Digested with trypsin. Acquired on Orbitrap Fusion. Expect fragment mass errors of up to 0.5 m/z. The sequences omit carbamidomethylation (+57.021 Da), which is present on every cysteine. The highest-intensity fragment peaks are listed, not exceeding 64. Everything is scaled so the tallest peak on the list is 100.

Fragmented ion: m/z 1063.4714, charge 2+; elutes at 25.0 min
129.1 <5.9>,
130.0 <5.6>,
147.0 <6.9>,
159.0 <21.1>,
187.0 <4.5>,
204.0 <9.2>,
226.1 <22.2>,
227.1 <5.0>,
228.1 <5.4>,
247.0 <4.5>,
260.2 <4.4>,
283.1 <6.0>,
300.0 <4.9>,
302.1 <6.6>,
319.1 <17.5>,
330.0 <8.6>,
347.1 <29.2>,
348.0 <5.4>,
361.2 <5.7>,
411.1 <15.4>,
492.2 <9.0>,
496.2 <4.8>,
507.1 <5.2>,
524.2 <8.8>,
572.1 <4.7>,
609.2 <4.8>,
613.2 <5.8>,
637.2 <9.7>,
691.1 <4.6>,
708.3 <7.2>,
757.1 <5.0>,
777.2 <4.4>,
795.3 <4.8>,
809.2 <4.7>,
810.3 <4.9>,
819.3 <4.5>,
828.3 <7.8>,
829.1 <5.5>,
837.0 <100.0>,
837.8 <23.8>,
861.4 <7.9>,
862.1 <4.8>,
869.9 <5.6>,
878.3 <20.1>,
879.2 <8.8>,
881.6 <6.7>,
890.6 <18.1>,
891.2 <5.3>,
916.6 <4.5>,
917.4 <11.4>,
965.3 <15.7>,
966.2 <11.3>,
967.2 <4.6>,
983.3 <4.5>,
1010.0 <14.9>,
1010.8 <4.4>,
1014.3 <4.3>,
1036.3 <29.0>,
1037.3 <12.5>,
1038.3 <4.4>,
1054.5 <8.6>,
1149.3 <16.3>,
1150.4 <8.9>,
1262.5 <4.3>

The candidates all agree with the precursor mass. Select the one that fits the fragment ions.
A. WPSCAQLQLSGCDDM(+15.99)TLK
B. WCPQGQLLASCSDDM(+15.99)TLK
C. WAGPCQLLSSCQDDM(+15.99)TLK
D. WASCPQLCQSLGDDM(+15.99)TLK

B.

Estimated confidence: confident, 99%
Fragment assignments:
147.0 → y1
260.2 → y2
361.2 → y3
890.6 → y16 2+
347.1 → b2
983.3 → b8
129.1 → y1-H2O
319.1 → a2